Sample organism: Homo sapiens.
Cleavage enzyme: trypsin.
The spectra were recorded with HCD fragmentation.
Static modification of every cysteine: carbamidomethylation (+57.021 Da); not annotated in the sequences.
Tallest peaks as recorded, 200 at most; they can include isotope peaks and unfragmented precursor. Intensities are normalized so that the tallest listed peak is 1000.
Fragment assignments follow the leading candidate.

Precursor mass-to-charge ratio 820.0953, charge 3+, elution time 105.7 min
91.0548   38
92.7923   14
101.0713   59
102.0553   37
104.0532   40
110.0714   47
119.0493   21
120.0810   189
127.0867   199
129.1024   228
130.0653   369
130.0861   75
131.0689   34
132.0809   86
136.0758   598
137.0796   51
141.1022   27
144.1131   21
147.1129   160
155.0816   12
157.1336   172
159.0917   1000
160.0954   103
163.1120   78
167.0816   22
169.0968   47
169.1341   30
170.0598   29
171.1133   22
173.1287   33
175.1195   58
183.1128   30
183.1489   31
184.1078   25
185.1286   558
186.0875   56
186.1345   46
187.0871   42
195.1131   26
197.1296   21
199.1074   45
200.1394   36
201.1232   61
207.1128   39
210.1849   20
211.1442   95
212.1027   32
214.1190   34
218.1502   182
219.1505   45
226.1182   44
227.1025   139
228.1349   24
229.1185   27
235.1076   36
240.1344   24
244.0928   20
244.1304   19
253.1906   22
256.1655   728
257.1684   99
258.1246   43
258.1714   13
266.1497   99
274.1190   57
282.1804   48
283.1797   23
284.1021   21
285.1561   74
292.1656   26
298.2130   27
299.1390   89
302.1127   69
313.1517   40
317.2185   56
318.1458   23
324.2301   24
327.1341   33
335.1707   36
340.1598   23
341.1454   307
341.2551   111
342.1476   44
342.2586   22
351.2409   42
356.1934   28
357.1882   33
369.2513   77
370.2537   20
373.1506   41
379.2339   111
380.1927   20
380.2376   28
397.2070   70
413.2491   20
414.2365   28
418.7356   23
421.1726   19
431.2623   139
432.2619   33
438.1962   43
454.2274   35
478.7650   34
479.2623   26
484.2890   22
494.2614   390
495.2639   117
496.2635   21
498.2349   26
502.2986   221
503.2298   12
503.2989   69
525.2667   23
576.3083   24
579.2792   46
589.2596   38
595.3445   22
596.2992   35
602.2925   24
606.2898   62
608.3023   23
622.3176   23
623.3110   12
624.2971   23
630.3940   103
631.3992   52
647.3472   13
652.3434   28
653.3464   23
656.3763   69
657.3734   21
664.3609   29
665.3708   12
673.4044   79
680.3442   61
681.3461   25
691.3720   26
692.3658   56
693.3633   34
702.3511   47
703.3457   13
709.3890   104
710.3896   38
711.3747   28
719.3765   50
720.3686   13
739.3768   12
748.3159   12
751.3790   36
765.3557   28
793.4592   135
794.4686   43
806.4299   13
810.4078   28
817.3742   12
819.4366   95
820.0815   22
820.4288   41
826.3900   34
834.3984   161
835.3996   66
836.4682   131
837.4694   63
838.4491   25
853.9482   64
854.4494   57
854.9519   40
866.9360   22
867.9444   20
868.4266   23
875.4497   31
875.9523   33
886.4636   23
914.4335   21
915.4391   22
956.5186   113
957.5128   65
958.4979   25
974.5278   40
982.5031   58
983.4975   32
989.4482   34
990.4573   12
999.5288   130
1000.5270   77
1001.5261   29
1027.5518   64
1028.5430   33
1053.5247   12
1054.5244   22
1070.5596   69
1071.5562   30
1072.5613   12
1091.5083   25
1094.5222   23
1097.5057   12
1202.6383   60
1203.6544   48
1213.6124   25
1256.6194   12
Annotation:
m/z 147.11: y1+ +K
m/z 218.15: y2+ +A
m/z 317.22: y3+ +V
m/z 431.26: y4+ +N
m/z 502.30: y5+ +A
m/z 673.40: y6+ +K[Carbamyl]
m/z 836.47: y7+ +Y
m/z 418.74: y7++
m/z 999.53: y8+ +Y
m/z 1070.56: y9+ +A
m/z 875.45: y15++
m/z 185.13: b2+ +LA
m/z 256.17: b3+ +A
m/z 369.25: b4+ +L
m/z 595.34: b6+ +PE
m/z 709.39: b7+ +N
m/z 806.43: b8+ +P
m/z 974.53: b10+ +PA
m/z 1202.64: b12+ +ID
m/z 129.10: y1-H2O+
m/z 130.09: y1-NH3+
m/z 200.14: y2-H2O+
m/z 201.12: y2-NH3+
m/z 413.25: y4-H2O+
m/z 414.24: y4-NH3+
m/z 656.38: y6-NH3+
m/z 982.50: y8-NH3+
m/z 1053.52: y9-NH3+
m/z 866.94: y15-NH3++
m/z 351.24: b4-H2O+
m/z 691.37: b7-H2O+
m/z 692.37: b7-NH3+
m/z 886.46: b9-NH3+
m/z 956.52: b10-H2O+
m/z 157.13: a2+
m/z 341.26: a4+
m/z 141.10: PA-CO internal
m/z 169.10: PA internal
m/z 171.11: VA internal
m/z 183.15: LP-CO internal
m/z 184.11: NP-CO internal
m/z 186.09: AN internal
m/z 195.11: PP internal
m/z 199.11: PE-CO internal
m/z 207.11: AY-CO internal
m/z 211.14: LP internal
m/z 212.10: NP internal
m/z 214.12: NV internal
m/z 227.10: PE internal
m/z 229.12: ID internal
m/z 235.11: AY internal
m/z 244.09: EN internal
m/z 258.12: WA internal
m/z 266.15: PPA internal
m/z 274.12: DW-CO internal
m/z 282.18: ALP internal
m/z 285.16: ANV internal
m/z 299.14: YY-CO internal
m/z 302.11: DW internal
m/z 327.13: YY internal
m/z 335.17: YK[Carbamyl] internal
m/z 341.15: PEN internal
m/z 356.19: ANVA internal
m/z 357.19: K[Carbamyl]AN internal
m/z 373.15: DWA internal
m/z 379.23: PPAI internal
m/z 380.19: NPPA internal
m/z 397.21: PAID internal
m/z 438.20: PENP internal
m/z 454.23: LPEN internal
m/z 494.26: PPAID internal
m/z 498.23: YYK[Carbamyl] internal
m/z 606.29: PENPPA internal
m/z 680.34: PPAIDW internal
m/z 102.06: imm E
m/z 136.08: imm Y
m/z 159.09: imm W
m/z 137.08: imm Y M+1
m/z 160.10: imm W M+1
m/z 257.17: b3+ M+1
m/z 258.17: b3+ M+2
m/z 342.15: PEN internal M+1
m/z 342.26: a4+ M+1
m/z 370.25: b4+ M+1
m/z 380.24: PPAI internal M+1
m/z 432.26: y4+ M+1
m/z 495.26: PPAID internal M+1
m/z 496.26: PPAID internal M+2
m/z 503.30: y5+ M+1
m/z 681.35: PPAIDW internal M+1
m/z 693.36: b7-NH3+ M+1
m/z 710.39: b7+ M+1
m/z 837.47: y7+ M+1
m/z 875.95: y15++ M+1
m/z 1000.53: y8+ M+1
m/z 1001.53: y8+ M+2
m/z 1071.56: y9+ M+1
m/z 1072.56: y9+ M+2
Leading candidate: LAALPENPPAIDWAYYK[Carbamyl]ANVAK
How sure: almost certain
Next best: nothing close
Mods: carbamylation on K17
Protein's organism: Homo sapiens
Order taken from the database: L1-A2, P5-E6, P9-A10, I11-D12